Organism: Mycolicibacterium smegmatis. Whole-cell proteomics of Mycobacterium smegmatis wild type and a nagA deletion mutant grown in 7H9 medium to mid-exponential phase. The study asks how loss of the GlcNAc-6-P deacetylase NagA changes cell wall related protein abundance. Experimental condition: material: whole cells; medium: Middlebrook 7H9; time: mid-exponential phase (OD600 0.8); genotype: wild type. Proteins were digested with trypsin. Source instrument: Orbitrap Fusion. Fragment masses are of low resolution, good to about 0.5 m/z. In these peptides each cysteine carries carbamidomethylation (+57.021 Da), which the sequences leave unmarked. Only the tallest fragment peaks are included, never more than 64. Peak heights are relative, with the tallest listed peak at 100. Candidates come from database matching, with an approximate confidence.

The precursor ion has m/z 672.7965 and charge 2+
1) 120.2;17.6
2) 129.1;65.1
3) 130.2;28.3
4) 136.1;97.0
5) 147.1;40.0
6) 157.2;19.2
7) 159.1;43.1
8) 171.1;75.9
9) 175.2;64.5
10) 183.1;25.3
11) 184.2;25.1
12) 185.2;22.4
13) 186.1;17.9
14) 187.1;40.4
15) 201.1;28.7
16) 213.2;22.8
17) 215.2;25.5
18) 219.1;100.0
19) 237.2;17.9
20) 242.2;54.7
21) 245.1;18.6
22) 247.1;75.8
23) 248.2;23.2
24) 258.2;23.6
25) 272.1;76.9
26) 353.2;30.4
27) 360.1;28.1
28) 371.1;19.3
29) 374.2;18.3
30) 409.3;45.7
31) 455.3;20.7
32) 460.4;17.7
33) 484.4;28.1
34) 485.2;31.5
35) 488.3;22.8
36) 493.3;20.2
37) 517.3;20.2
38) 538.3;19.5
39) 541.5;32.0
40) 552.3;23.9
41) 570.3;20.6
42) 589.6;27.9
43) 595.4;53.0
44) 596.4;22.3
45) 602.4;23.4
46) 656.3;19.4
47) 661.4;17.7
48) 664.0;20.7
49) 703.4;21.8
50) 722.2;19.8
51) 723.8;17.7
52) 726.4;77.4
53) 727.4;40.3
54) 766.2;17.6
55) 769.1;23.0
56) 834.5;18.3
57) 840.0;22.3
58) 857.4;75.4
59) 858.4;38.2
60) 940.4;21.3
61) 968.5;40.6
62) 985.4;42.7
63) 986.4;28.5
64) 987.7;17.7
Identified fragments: 175.2: y1 +R; 272.1: y2 +P; 409.3: y3 +H; 538.3: y4 +E; 595.4: y5 +G; 726.4: y6 +M; 857.4: y7 +M; 985.4: y8 +Q; 493.3: y8²⁺; 247.1: b2 +DM; 360.1: b3 +L; 488.3: b4 +Q; 157.2: y1-H2O; 219.1: a2; 664.0: prec-H2O²⁺; 596.4: y5 isotope; 727.4: y6 isotope; 858.4: y7 isotope; 986.4: y8 isotope
Match: DMLQMMGEHPR, 0.99
PTMs: none
Molecular formula: C54H89N17O17S3
Monoisotopic mass: 1343.5784 Da
Precursor error: -0.0 ppm
Intensity explained: 40%
Order taken from the database: D1-M2